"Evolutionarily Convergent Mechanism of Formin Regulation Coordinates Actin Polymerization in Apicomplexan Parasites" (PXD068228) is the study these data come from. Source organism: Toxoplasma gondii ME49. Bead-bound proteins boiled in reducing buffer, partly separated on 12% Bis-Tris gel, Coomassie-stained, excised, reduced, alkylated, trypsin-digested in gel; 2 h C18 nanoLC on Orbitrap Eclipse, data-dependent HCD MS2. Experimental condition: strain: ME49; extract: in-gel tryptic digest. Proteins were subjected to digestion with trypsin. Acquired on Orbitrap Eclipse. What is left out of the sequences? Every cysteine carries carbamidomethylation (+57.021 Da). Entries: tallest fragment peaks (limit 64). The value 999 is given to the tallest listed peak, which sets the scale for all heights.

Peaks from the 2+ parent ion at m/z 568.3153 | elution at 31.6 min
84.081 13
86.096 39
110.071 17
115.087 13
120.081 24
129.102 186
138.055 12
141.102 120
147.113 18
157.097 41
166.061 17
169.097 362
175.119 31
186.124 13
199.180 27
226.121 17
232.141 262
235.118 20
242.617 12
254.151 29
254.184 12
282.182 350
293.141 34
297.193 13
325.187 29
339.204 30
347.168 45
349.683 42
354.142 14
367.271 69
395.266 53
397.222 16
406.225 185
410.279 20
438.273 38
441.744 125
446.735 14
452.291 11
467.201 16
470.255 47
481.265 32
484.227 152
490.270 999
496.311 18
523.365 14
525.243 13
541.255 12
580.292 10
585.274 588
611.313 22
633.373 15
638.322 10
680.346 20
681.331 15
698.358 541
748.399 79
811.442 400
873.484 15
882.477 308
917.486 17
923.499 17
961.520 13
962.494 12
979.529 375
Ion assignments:
- 175.119: y1+
- 232.141: y2+
- 347.168: y3+
- 484.227: y4+
- 585.274: y5+
- 293.141: y5++
- 698.358: y6+
- 349.683: y6++
- 811.442: y7+
- 406.225: y7++
- 882.477: y8+
- 441.744: y8++
- 979.529: y9+
- 490.270: y9++
- 157.097: b2+
- 254.151: b3+
- 325.187: b4+
- 438.273: b5+
- 961.520: b10+
- 467.201: y4-NH3+
- 680.346: y6-H2O+
- 681.331: y6-NH3+
- 397.222: y7-H2O++
- 129.102: a2+
- 297.193: a4+
- 410.279: a5+
- 141.102: PA-CO internal
- 169.097: PA internal
- 282.182: PAL internal
- 354.142: THD internal
- 395.266: PALI internal
- 496.311: PALIT internal
- 633.373: PALITH internal
- 86.096: imm L/I
- 110.071: imm H
Matches:
#1 GVPALITHDGR	very strong
PTMs: none
Molecular formula: C49H82N16O15
Intensity explained: 90%
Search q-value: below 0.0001
Residues the ladder does not order: G1-V2